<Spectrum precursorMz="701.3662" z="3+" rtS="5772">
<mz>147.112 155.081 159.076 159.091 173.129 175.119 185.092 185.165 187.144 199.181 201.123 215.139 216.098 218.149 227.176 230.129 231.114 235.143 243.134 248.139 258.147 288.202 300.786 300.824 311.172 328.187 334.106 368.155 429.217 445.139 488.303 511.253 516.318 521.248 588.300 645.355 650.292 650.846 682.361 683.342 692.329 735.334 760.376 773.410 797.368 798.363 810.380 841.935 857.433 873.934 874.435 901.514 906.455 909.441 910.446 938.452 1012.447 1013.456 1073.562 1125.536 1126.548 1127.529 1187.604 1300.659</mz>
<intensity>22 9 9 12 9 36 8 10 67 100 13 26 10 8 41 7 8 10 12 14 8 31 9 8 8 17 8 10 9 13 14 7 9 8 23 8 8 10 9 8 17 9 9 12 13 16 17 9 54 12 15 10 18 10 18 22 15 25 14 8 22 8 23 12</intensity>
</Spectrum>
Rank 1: LLEGEM[Oxidation]LLNGDKQEVEIR
Confidence in the match: confident
Competing matches: none
PTMs: oxidation on M6; Chemical formula: C89H152N24O32S; Calculated monoisotopic mass: 2101.0725 Da; Precursor mass error: +2.0 ppm; Matched intensity: 36%; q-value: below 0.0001; Species: Rattus norvegicus; Residues whose order the peaks leave open: G4-L7, G10-D11, V15-E16
Marked peaks:
175.119 → y_1
288.202 → y_2
516.318 → y_4
645.355 → y_5
773.410 → y_6
901.514 → y_7
1073.562 → y_9
1187.604 → y_10
650.846 → y_11 2+
873.934 → y_15 2+
938.452 → y_16 2+
227.176 → b_2
841.935 → y_15-CH4SO 2+
906.455 → y_16-CH4SO 2+
199.181 → a_2
334.106 → GEM[Oxidation] internal
874.435 → y_15 2+ M+1

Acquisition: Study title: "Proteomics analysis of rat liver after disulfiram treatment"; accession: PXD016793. The analysed material came from Rattus norvegicus. Experimental condition: strain: Sprague-Dawley; material: liver; treatment: disulfiram; dose: 100 mg/kg body weight; medium: standard diet; time: 12 weeks. The peptides result from digestion with trypsin. Mass spectrometer: Q Exactive. Fragmentation method: HCD.